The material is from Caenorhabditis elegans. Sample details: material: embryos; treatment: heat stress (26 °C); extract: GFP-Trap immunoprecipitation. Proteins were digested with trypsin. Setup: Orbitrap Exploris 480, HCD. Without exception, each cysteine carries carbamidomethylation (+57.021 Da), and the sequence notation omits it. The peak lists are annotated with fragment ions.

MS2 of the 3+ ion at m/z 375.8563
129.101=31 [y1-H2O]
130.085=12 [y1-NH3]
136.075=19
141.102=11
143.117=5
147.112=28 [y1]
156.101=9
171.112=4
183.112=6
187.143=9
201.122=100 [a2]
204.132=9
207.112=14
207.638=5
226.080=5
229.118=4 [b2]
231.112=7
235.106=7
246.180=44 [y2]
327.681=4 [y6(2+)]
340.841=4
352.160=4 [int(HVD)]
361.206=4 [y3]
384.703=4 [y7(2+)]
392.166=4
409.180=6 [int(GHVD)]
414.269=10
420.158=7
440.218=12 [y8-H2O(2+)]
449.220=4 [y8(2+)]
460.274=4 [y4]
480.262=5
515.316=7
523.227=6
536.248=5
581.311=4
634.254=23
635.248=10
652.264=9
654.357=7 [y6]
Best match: DIENGHVDVK (confidence 99%)
Modifications: none | Explained intensity: 57% | Cleavages seen: 7 of 9 | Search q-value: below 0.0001 | Protein: Serine/threonine-protein phosphatase 4 regulatory subunit 1 (ppfr-1, G5ECH5) | Residues: 1231-1240 | Order not shown by the fragments: D1-I2, G5-H6